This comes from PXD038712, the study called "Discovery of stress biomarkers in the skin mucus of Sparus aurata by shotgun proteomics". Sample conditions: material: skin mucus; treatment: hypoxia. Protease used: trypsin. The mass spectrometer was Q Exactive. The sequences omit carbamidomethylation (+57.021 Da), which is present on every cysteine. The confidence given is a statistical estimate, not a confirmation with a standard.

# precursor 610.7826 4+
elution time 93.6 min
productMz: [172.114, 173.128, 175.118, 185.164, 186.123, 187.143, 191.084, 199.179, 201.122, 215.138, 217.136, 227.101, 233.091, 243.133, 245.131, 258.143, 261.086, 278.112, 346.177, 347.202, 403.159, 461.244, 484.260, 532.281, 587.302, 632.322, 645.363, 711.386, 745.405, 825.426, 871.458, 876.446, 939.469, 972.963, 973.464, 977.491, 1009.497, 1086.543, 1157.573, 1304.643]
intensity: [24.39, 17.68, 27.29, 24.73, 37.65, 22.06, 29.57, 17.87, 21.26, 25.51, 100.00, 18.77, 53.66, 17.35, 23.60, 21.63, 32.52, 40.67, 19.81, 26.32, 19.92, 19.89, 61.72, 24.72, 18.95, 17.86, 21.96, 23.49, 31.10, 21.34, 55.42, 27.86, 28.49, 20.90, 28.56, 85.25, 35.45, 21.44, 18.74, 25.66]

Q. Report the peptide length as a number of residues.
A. A total of 21 residues.

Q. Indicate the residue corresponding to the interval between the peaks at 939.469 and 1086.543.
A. The gap comes to 147.074. The residue that fits is phenylalanine (F), residue mass 147.068.

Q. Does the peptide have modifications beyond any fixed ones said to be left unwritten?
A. Modifications to report: none.

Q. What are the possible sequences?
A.
1. YNSMSDSTHLFAFNNVQHATR	0.99

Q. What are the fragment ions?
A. 175.118 -> y1, 261.086 -> b2-NH3, 278.112 -> b2, 347.202 -> y3, 484.260 -> y4, 711.386 -> y6, 825.426 -> y7, 939.469 -> y8, 972.963 -> y17(2+), 973.464 -> y17(2+) M+1, 1086.543 -> y9, 1157.573 -> y10, 1304.643 -> y11

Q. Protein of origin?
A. Cystatin kininogen-type domain-containing protein (kng1, A0A671TP38), residues 170 to 190.

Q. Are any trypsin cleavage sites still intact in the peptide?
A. None were missed.

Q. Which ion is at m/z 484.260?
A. For m/z 484.260, the assignment is y4: the last 4 residues (HATR), charge 1+.

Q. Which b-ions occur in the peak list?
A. b2.